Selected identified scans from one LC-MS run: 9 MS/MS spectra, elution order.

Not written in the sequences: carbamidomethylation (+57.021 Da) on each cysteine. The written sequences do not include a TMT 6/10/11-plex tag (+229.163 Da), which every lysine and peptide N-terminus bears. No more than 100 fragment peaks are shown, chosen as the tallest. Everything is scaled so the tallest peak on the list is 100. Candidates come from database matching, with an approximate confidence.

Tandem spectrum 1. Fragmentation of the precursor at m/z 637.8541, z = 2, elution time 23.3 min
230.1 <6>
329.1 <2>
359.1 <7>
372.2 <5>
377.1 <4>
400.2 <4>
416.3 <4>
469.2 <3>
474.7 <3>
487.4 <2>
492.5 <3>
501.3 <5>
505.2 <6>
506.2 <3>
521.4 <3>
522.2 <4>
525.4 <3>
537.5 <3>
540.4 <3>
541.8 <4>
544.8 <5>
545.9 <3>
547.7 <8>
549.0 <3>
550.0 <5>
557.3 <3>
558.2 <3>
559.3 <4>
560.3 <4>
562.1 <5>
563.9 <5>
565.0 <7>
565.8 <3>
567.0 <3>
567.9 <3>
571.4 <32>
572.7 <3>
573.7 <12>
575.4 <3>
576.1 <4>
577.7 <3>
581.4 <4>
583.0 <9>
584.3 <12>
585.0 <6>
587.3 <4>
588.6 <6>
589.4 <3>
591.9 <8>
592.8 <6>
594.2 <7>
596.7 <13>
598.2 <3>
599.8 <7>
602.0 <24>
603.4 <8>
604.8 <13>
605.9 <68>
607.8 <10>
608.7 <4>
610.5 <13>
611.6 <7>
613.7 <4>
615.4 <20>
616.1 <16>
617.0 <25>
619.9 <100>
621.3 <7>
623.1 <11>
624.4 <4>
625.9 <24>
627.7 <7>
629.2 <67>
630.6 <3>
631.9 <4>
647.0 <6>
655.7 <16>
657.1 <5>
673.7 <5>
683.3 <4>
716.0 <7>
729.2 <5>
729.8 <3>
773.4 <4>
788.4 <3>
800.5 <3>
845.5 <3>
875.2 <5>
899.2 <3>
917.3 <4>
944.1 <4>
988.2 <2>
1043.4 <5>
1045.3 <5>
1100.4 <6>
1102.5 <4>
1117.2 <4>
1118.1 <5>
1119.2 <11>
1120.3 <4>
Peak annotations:
559.3	y6
788.4	y8
400.2	b2
487.4	b3
773.4	b6
1043.4	b9
469.2	b3-H2O
372.2	a2
629.2	precursor-H2O++
Putative peptide: GLSTQGGNVGR (prob. 90%)
Monoisotopic mass: 1273.6942 Da; Precursor error: -0.4 ppm; Protein: Asialoglycoprotein receptor 1 (ASGR1, P07306); Protein positions: 90-100

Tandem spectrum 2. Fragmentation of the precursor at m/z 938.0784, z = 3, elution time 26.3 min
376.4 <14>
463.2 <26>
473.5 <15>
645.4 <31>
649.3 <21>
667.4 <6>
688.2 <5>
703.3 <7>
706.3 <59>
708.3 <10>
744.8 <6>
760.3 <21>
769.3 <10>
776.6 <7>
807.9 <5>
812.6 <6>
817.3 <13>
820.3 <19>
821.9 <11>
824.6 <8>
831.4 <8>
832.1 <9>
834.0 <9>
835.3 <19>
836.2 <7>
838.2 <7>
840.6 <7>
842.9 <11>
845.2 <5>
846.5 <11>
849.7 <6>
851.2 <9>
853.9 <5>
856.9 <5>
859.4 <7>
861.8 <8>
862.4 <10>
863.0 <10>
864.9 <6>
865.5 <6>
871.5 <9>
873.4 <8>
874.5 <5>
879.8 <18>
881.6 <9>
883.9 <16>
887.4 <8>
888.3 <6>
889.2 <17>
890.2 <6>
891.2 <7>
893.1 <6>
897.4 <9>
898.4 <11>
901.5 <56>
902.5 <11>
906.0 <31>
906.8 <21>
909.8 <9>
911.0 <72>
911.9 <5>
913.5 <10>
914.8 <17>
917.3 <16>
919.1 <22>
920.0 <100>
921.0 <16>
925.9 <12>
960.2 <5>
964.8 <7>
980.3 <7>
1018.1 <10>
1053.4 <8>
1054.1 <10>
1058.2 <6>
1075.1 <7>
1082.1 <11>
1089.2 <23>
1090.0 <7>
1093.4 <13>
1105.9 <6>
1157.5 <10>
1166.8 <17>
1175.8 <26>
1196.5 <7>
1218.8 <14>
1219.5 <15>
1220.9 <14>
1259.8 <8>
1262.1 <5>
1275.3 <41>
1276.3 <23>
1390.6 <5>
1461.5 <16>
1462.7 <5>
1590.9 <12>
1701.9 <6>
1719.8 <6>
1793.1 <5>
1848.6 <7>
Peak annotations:
463.2	y2
649.3	y4
706.3	y5
835.3	y6
1093.4	y8
769.3	y12++
834.0	y13++
862.4	y14++
831.4	b6
1275.3	b10
1461.5	b12
1848.6	b15
1054.1	b17++
1175.8	b20++
1218.8	b21++
817.3	y6-H2O
760.3	y12-H2O++
851.2	b14-H2O++
980.3	b16-H2O++
836.2	y6 isotope
1276.3	b10 isotope
1462.7	b12 isotope
Putative peptide: AEQGSEEEGEGEEEEEEGGESK (prob. 99%)
Monoisotopic mass: 2811.2096 Da; Precursor error: +1.3 ppm; Protein: ATP-binding cassette sub-family F member 1 (ABCF1, Q8NE71); Protein positions: 224-245

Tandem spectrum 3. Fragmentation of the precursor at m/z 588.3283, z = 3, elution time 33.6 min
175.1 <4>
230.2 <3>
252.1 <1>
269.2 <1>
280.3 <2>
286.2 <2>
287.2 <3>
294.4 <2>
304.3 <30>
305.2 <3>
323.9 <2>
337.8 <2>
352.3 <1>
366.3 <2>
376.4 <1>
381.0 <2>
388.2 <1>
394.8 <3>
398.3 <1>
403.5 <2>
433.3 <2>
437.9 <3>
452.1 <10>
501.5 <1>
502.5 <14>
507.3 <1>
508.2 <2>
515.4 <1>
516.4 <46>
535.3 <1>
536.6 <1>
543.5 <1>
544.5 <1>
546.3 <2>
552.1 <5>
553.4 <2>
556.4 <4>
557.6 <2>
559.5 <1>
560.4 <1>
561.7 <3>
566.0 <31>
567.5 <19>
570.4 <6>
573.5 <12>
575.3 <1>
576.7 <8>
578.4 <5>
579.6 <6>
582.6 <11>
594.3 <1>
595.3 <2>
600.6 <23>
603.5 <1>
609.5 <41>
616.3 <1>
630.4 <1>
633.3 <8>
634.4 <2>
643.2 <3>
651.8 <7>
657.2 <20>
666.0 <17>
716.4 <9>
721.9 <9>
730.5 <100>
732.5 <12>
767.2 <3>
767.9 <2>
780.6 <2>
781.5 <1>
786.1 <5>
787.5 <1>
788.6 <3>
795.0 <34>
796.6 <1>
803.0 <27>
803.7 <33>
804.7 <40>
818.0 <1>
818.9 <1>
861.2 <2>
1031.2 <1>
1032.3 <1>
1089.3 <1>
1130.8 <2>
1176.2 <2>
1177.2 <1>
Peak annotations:
175.1	y1
304.3	y2
633.3	y5
732.5	y6
294.4	b1++
337.8	b2++
366.3	b3++
788.6	b4
394.8	b4++
452.1	b5++
516.4	b6++
566.0	b7++
609.5	b8++
666.0	b9++
730.5	b10++
795.0	b11++
286.2	y2-H2O
287.2	y2-NH3
600.6	b8-H2O++
657.2	b9-H2O++
786.1	b11-H2O++
582.6	precursor-H2O+++
634.4	y5 isotope
Putative peptide: KSGGNEVSIEER (prob. 99%)
Monoisotopic mass: 1761.9627 Da; Precursor error: +0.2 ppm; Protein: WD repeat-containing protein 43 (WDR43, Q15061); Protein positions: 430-441

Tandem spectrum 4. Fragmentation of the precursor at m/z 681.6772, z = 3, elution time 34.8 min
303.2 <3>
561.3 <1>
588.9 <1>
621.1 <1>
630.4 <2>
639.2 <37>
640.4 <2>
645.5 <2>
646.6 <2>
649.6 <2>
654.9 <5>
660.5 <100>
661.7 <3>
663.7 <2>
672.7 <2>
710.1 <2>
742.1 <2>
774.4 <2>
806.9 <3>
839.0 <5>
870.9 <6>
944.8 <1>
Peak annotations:
303.2	y2
806.9	b9++
870.9	b10++
Putative peptide: M(ox)M(ox)TKEELEEEQR (prob. 90%)
Monoisotopic mass: 2042.0066 Da; Precursor error: +1.6 ppm; Protein: Matrix-remodeling-associated protein 7 (MXRA7, P84157); Protein positions: 156-167

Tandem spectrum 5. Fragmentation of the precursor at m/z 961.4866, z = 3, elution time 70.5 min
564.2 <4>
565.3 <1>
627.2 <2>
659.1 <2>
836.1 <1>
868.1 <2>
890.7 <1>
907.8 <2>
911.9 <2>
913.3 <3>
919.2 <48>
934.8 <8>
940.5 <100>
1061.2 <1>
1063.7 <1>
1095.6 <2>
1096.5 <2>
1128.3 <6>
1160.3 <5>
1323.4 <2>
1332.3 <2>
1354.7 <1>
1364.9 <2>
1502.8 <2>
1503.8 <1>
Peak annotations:
564.2	y4
1502.8	y12
1160.3	b15++
565.3	y4 isotope
1503.8	y12 isotope
Putative peptide: M(ox)QQENM(ox)KPQEQLTLEPYER (prob. 90%)
Monoisotopic mass: 2881.4356 Da; Precursor error: +0.8 ppm; Protein: rRNA 2'-O-methyltransferase fibrillarin (FBL, P22087); Protein positions: 286-304

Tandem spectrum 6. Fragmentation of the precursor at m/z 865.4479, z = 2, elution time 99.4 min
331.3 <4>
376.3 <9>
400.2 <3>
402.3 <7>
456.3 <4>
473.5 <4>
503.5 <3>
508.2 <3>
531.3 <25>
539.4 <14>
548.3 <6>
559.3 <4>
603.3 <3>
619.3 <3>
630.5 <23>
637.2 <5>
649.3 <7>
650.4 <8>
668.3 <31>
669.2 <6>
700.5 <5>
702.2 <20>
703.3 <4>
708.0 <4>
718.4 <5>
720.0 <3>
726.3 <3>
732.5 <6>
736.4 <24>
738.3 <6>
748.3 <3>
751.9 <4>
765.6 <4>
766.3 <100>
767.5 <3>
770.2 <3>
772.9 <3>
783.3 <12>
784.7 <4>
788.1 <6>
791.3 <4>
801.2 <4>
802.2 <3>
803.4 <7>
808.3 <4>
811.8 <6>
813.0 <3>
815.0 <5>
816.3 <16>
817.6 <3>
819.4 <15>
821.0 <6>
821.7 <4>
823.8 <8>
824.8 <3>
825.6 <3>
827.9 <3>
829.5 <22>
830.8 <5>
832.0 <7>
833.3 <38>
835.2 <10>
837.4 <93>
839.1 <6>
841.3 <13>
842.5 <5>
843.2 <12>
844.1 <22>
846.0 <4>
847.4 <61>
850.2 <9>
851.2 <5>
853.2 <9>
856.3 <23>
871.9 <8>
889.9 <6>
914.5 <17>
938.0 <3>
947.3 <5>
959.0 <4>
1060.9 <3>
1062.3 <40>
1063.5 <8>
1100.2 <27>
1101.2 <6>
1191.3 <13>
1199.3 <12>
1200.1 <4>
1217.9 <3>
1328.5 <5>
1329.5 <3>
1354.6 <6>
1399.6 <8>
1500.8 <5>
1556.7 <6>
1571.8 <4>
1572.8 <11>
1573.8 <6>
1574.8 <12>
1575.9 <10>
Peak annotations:
376.3	y1
539.4	y2
668.3	y3
783.3	y4
914.5	y5
1100.2	y6
1199.3	y7
1328.5	y8
1399.6	y9
331.3	b1
402.3	b2
531.3	b3
630.5	b4
816.3	b5
947.3	b6
1062.3	b7
1191.3	b8
1354.6	b9
766.3	y4-NH3
856.3	precursor-H2O++
669.2	y3 isotope
767.5	y4-NH3 isotope
1063.5	b7 isotope
1101.2	y6 isotope
1200.1	y7 isotope
1329.5	y8 isotope
Putative peptide: TAEVWMDEYK (prob. 99%)
Monoisotopic mass: 1728.8799 Da; Precursor error: +0.8 ppm

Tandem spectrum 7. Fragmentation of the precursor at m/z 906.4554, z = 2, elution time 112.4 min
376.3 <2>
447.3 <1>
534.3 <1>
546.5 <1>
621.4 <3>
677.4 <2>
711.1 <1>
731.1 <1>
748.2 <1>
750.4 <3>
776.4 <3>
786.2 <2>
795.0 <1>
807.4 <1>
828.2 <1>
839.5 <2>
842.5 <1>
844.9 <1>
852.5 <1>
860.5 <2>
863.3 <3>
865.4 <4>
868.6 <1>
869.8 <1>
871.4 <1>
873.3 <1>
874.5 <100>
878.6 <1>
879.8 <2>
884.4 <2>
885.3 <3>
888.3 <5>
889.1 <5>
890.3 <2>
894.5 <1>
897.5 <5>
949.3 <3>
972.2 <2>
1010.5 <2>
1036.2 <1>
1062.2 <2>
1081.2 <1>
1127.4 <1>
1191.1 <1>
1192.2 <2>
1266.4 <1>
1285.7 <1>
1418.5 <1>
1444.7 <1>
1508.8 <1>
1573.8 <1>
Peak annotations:
897.5	precursor-H2O++
Putative peptide: SCSIVM(ox)LTELEER (prob. 90%)
Monoisotopic mass: 1810.9008 Da; Precursor error: -2.5 ppm; Protein: Receptor-type tyrosine-protein phosphatase alpha (PTPRA, P18433); Protein positions: 626-638

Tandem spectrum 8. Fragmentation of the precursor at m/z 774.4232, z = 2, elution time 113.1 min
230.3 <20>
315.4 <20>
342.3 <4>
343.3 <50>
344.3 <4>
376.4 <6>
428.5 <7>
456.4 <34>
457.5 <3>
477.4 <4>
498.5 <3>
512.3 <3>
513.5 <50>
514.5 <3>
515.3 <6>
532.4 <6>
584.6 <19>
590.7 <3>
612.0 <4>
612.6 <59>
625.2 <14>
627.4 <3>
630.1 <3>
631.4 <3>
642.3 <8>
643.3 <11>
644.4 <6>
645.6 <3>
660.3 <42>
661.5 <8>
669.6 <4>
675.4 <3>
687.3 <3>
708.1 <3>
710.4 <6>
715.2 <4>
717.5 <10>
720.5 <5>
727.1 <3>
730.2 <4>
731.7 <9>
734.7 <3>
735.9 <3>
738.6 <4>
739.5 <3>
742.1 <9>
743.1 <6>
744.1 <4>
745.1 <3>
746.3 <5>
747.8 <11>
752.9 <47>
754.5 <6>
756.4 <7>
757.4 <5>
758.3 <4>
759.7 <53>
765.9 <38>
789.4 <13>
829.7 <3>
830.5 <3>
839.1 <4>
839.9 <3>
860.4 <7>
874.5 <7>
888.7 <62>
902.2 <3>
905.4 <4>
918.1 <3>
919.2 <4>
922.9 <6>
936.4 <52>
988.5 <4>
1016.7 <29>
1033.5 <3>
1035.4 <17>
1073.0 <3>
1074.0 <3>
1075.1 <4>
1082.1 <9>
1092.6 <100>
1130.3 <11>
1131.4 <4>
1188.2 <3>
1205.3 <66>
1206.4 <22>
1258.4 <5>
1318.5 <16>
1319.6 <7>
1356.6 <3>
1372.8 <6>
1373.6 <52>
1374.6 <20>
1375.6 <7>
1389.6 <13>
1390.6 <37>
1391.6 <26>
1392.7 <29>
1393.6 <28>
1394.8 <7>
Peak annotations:
532.4	y4
660.3	y5
789.4	y6
936.4	y7
1035.4	y8
1092.6	y9
1205.3	y10
343.3	b1
456.4	b2
513.5	b3
612.6	b4
759.7	b5
888.7	b6
1016.7	b7
1373.6	b10
515.3	y4-NH3
642.3	y5-H2O
643.3	y5-NH3
315.4	a1
428.5	a2
584.6	a4
457.5	b2 isotope
644.4	y5-NH3 isotope
661.5	y5 isotope
1206.4	y10 isotope
1374.6	b10 isotope
Putative peptide: LLGVFEQNQDR (prob. 99%)
Monoisotopic mass: 1546.8306 Da; Precursor error: +0.8 ppm; Protein: Diphosphoinositol polyphosphate phosphohydrolase 3-beta (NUDT11, Q96G61); Protein positions: 79-89

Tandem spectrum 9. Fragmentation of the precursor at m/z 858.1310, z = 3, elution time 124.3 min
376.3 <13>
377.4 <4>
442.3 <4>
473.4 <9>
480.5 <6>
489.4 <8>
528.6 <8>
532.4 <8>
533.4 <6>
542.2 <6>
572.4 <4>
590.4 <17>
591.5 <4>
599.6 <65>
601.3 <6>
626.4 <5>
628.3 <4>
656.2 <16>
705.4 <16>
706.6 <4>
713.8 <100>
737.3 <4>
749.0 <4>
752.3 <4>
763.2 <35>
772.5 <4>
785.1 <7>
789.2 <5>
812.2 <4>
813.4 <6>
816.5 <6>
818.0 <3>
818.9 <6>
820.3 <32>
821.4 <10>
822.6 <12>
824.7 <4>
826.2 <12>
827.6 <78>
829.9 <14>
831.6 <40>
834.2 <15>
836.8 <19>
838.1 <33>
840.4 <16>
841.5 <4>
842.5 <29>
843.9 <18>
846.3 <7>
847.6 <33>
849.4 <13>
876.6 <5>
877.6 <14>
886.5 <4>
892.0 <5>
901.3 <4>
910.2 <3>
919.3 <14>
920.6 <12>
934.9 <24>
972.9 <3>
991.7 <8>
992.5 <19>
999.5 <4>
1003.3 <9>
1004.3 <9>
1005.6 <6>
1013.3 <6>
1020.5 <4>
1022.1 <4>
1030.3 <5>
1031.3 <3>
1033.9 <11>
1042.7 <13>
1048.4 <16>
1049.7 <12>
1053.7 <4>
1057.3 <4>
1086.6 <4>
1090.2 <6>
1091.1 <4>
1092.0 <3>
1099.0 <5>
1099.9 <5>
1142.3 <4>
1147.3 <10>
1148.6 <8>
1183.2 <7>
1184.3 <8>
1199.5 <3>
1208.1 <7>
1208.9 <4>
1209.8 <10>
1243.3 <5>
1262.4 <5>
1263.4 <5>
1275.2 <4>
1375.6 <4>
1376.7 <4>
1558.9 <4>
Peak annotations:
376.3	y1
590.4	y3
705.4	y4
820.3	y5
1048.4	y7
1147.3	y8
1262.4	y9
1375.6	y10
599.6	b6++
656.2	b7++
713.8	b8++
763.2	b9++
934.9	b12++
992.5	b13++
1042.7	b14++
1099.0	b15++
827.6	y12++ or b10++
919.3	y6 or b4
1033.9	b14-NH3++ or b14-H2O++
377.4	y1 isotope
591.5	y3 isotope
706.6	y4 isotope
821.4	y5 isotope
1376.7	y10 isotope
Putative peptide: KTACYDIDVEVDDTLK (prob. 99%)
Monoisotopic mass: 2571.3711 Da; Precursor error: +0.0 ppm; Protein: SWI/SNF-related matrix-associated actin-dependent regulator of chromatin subfamily D member 1 (SMARCD1, Q96GM5); Protein positions: 386-401

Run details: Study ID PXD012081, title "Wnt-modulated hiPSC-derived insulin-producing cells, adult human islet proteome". The sample comes from Homo sapiens. Conditions of this sample: run type: fraction series; material: hiPSC-derived pancreatic endocrine cells and adult pancreatic islets (mixed in TMT pool); extract: basic pH reversed-phase peptide fraction. The sample was digested using trypsin. Acquisition details: instrument Orbitrap Fusion, fragmentation CID. Fragment m/z values are accurate only to about 0.5.